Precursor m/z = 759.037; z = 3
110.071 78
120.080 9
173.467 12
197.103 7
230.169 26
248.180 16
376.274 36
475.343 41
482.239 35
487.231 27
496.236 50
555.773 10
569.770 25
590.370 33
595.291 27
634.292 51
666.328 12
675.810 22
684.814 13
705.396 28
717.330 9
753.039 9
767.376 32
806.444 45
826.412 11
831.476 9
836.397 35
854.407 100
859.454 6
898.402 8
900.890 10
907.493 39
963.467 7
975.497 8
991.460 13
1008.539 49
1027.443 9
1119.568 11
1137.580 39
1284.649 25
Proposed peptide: [TMT6plex]-SYDATSHFETTTDDVK[TMT6plex] [99%]
PTMs: a TMT 6/10/11-plex tag on the N-terminus and a TMT 6/10/11-plex tag on K16 | Elemental formula: C93[13C]8H153N21[15N]2O36 | Backbone bonds with an ion: 13 of 15 | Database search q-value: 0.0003 | Neutral mass: 2274.089 Da
Fragment matches:
110.071 78 immonium H
120.080 9 immonium F
173.467 12 unknown
197.103 7 unknown
230.169 26 whole tag
248.180 16 unknown
376.274 36 y1
475.343 41 y2
482.239 35 unknown
487.231 27 b7-H2O++
496.236 50 b7++
555.773 10 unknown
569.770 25 b8++
590.370 33 y3
595.291 27 b3
634.292 51 b9++
666.328 12 b4
675.810 22 b10-H2O++
684.814 13 b10++
705.396 28 y4
717.330 9 unknown
753.039 9 p-H2O+++
767.376 32 b5
806.444 45 y5
826.412 11 a6
831.476 9 unknown
836.397 35 b6-H2O
854.407 100 b6
859.454 6 unknown
898.402 8 unknown
900.890 10 b14++
907.493 39 y6
963.467 7 a7
975.497 8 unknown
991.460 13 b7
1008.539 49 y7
1027.443 9 unknown
1119.568 11 y8-H2O
1137.580 39 y8
1284.649 25 y9

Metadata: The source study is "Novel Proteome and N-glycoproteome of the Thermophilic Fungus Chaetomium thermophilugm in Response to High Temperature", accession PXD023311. The sample material stems from Thermochaetoides thermophila. Sample details: strain: CGMCC 3.17990; material: mycelium; medium: CCM medium; time: 3 days growth; temperature: 30, 50 and 55 °C mixed in one TMT set; fraction: 12. Digest: trypsin. Fragmentation by HCD; spectra measured on Q Exactive Plus.